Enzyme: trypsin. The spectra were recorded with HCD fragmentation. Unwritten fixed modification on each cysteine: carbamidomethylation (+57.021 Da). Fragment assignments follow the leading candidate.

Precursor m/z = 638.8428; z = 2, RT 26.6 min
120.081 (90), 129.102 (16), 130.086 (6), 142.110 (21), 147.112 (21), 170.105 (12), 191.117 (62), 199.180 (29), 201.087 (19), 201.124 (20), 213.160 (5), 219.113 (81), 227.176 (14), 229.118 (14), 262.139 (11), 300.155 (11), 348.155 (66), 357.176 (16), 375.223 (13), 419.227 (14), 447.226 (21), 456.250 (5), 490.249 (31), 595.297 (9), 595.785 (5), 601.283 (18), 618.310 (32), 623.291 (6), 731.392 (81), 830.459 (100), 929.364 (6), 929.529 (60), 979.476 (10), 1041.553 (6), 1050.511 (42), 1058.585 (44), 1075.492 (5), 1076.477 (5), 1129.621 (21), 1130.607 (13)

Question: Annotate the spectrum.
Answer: 147.112 = y1; 262.139 = y2; 375.223 = y3; 490.249 = y4; 618.310 = y5; 731.392 = y6; 830.459 = y7; 929.529 = y8; 219.113 = b2; 348.155 = b3; 447.226 = b4; 129.102 = y1-H2O; 130.086 = y1-NH3; 601.283 = y5-NH3; 1041.553 = y9-NH3; 191.117 = a2; 419.227 = a4; 201.087 = AQ[Deamidated] internal; 201.124 = Q[Deamidated]V-CO internal; 213.160 = VL internal; 229.118 = Q[Deamidated]V internal; 300.155 = AQ[Deamidated]V internal; 357.176 = LQD internal; 120.081 = imm(F)

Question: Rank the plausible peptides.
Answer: FAQ[Deamidated]VVLQDLDK, probability 99%